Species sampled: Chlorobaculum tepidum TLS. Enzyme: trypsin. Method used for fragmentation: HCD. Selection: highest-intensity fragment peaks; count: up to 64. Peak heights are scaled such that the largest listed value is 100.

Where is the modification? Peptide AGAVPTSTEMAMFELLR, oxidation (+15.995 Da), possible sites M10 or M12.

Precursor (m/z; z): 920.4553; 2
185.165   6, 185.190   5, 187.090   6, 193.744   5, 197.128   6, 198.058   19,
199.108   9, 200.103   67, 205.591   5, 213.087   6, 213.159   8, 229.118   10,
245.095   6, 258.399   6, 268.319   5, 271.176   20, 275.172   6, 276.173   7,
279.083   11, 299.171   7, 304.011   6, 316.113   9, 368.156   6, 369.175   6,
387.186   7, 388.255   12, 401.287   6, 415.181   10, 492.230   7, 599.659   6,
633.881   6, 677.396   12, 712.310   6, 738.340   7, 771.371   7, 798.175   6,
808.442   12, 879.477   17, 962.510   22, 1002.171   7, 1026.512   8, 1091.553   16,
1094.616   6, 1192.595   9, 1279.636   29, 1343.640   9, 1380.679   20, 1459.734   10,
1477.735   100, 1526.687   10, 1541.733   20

The modification resides on M10; written in full, AGAVPTSTEM[Oxidation]AMFELLR. A modification at M10 accounts for y6 at 808.442 and y7 at 879.477, whereas one at M12 does not.

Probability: 99%
Interpreted peaks: y13-CH4SO at 1477.735, b3 at 200.103, y11-CH4SO at 1279.636, y8-CH4SO at 962.510, y12-CH4SO at 1380.679, y13 at 1541.733, y2-NH3 at 271.176, y7 at 879.477, y9-CH4SO at 1091.553, y6 at 808.442, y5 at 677.396, y11 at 1343.640, y8 at 1026.512, y13++ at 771.371, internal PTST at 387.186, b4 at 299.171, y3 at 401.287